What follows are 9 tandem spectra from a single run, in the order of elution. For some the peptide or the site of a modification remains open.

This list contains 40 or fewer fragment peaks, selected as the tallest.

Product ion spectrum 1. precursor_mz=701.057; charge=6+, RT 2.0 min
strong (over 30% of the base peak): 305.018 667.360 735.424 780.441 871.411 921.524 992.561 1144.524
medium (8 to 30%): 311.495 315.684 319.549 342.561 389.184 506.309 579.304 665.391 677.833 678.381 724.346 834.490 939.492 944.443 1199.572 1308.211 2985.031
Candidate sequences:
1) LLSHCLLVTLAAHLPAEFTPAVHASLDKFLASVSTVLTSK, probability 60%
Neutral mass: 4200.298 Da
Ion assignments:
* 667.360 = b6
* 780.441 = b7
* 735.424 = y7
* 921.524 = y9
* 992.561 = y10
* 834.490 = y8

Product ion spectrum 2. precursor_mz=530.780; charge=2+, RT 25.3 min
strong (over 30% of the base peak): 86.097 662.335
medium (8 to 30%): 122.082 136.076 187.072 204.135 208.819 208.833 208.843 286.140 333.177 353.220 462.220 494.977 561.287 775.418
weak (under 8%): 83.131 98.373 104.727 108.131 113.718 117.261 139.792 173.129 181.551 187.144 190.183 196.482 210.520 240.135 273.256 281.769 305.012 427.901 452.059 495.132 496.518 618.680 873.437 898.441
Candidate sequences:
1) EGVITVEEGK, probability 99%
Molecular formula: C45H77N11O18
Cleavages seen: 7 of 9
Neutral mass: 1059.545 Da
Ion assignments:
* 86.097 = L/I immonium
* 662.335 = y6
* 775.418 = y7
* 187.072 = b2
* 561.287 = y5
* 462.220 = y4
* 333.177 = y3
* 204.135 = y2
* 286.140 = b3

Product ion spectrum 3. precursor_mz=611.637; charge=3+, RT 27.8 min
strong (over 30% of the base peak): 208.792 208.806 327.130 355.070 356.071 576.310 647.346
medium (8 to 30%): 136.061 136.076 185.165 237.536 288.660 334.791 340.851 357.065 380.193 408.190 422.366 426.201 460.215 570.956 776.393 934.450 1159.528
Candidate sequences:
1) ENTVIVDGAGTEASVNTR, probability 60%
Neutral mass: 1831.889 Da
Ion assignments:
* 647.346 = y6
* 576.310 = y5
* 327.130 = b3-H2O
* 934.450 = y9
* 776.393 = y7
* 1159.528 = y12-H2O
* 426.201 = b4-H2O
* 288.660 = y5++

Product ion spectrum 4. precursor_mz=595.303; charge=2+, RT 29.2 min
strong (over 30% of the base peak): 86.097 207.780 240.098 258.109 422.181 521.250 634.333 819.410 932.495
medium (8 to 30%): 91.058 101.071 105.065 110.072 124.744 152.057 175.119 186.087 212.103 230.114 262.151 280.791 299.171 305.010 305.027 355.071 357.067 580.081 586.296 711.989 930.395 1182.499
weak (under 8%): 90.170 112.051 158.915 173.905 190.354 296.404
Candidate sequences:
1) QEIGQIVGCSR, probability 99%
Molecular formula: C48H84N16O17S
Cleavages seen: 7 of 10
Neutral mass: 1188.591 Da
Ion assignments:
* 86.097 = L/I immonium
* 521.250 = y5
* 819.410 = y8
* 422.181 = y4
* 240.098 = b2-H2O
* 634.333 = y6
* 932.495 = y9
* 258.109 = b2
* 230.114 = a2
* 262.151 = y2
* 299.171 = int. IGQ
* 186.087 = int. GQ
* 586.296 = prec-H2O++
* 175.119 = y1
* 101.071 = a1

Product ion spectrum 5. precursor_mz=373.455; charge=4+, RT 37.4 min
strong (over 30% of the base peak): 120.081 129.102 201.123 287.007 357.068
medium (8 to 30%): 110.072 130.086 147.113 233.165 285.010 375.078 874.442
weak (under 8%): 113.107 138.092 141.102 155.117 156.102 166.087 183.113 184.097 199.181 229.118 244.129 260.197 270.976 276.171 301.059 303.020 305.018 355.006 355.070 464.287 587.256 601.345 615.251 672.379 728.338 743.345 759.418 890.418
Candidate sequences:
1) DLLFKDSAHGFLK, probability 99%
Molecular formula: C70H107N17O19
Cleavages seen: 8 of 12
Neutral mass: 1489.791 Da
Ion assignments:
* 129.102 = y1-H2O
* 120.081 = F immonium
* 130.086 = y1-NH3
* 147.113 = y1
* 874.442 = y8
* 110.072 = H immonium
* 464.287 = y4
* 229.118 = b2
* 260.197 = y2
* 759.418 = y7
* 601.345 = y5
* 672.379 = y6

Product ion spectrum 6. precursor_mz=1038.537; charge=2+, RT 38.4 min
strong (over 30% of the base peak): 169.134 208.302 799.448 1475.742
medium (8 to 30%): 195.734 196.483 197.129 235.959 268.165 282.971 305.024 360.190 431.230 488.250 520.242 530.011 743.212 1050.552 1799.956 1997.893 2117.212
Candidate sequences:
1) GIPVYAPDNVNHPLWVER, probability 60%
Neutral mass: 2075.059 Da
Ion assignments:
* 1475.742 = y12
* 799.448 = y6
* 360.190 = int. PVY
* 268.165 = b3
* 431.230 = int. PVYA
* 1050.552 = y8

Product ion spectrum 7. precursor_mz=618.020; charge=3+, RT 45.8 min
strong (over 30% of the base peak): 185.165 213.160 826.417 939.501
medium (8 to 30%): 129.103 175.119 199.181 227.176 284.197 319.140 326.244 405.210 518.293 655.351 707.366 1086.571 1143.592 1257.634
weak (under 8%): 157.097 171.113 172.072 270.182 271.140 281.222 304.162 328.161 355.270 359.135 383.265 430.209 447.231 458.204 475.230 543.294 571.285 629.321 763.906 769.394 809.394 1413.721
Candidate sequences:
1) VLILGVNGFIGNHLTER, probability 99%
Molecular formula: C84H138N24O23
Cleavages seen: 14 of 16
Neutral mass: 1851.038 Da
Ion assignments:
* 213.160 = b2
* 185.165 = a2
* 826.417 = y7
* 939.501 = y8
* 199.181 = int. LI-CO
* 326.244 = b3
* 1143.592 = y10
* 1257.634 = y11
* 227.176 = int. LI
* 175.119 = y1
* 405.210 = y3
* 319.140 = int. NGF
* 129.103 = int. GV-CO
* 707.366 = y13++
* 655.351 = y5
* 284.197 = int. ILG
* 1086.571 = y9
* 518.293 = y4
* 769.394 = y6
* 763.906 = y14++
* 629.321 = y11++
* 172.072 = int. NG
* 270.182 = int. LGV
* 383.265 = int. ILGV
* 271.140 = int. GVN
* 809.394 = y7-NH3
* 157.097 = int. GV
* 328.161 = int. GVNG
* 1413.721 = y13
* 304.162 = y2
* 171.113 = int. LG

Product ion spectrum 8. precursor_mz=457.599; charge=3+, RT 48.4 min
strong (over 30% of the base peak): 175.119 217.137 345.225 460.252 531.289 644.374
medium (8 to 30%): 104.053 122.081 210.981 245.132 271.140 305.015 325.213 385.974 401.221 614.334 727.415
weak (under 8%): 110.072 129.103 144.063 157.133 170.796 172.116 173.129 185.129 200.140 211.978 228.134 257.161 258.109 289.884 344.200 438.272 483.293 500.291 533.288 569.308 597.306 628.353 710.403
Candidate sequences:
1) MLVGVNILADAVR, probability 99%
Molecular formula: C60H107N17O17S
Cleavages seen: 10 of 12
Neutral mass: 1369.775 Da
Ion assignments:
* 531.289 = y5
* 644.374 = y6
* 345.225 = y3
* 217.137 = a2
* 460.252 = y4
* 175.119 = y1
* 245.132 = b2
* 727.415 = b7
* 614.334 = b6
* 401.221 = b4
* 104.053 = M immonium
* 271.140 = int. GVN
* 185.129 = int. LA
* 597.306 = b6-NH3
* 200.140 = int. NI-CO
* 228.134 = int. NI
* 344.200 = b3
* 500.291 = b5
* 157.133 = int. LA-CO
* 258.109 = int. ADA
* 257.161 = y2-NH3

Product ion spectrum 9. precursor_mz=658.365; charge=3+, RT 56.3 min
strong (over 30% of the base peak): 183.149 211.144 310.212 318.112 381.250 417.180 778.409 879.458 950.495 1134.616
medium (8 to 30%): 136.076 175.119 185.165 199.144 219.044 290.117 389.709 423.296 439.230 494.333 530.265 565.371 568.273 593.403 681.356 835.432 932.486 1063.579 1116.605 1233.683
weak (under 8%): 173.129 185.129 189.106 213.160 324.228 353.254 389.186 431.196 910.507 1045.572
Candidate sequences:
1) CDVVLPLVAIATPIEYTR, probability 99%
Molecular formula: C90H149N21O26S
Cleavages seen: 14 of 17
Neutral mass: 1972.073 Da
Ion assignments:
* 778.409 = y6
* 318.112 = b3
* 950.495 = y8
* 211.144 = int. LP
* 183.149 = int. LP-CO
* 879.458 = y7
* 381.250 = int. PLVA
* 310.212 = int. VLP
* 417.180 = b4
* 1134.616 = y10
* 1063.579 = y9
* 494.333 = int. PLVAI
* 568.273 = y4
* 219.044 = b2
* 932.486 = y8-H2O
* 136.076 = Y immonium
* 175.119 = y1
* 439.230 = y3
* 1233.683 = y11
* 1116.605 = y10-H2O
* 530.265 = b5
* 290.117 = a3
* 389.709 = y6++
* 565.371 = int. PLVAIA
* 681.356 = y5
* 199.144 = int. VV
* 185.165 = int. VL-CO
* 423.296 = int. VLPL
* 213.160 = int. VL
* 389.186 = a4
* 1045.572 = y9-H2O
* 185.129 = int. AI
* 324.228 = int. LPL
* 910.507 = b9

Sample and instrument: The protease here was trypsin. Setup: Q Exactive HF, HCD.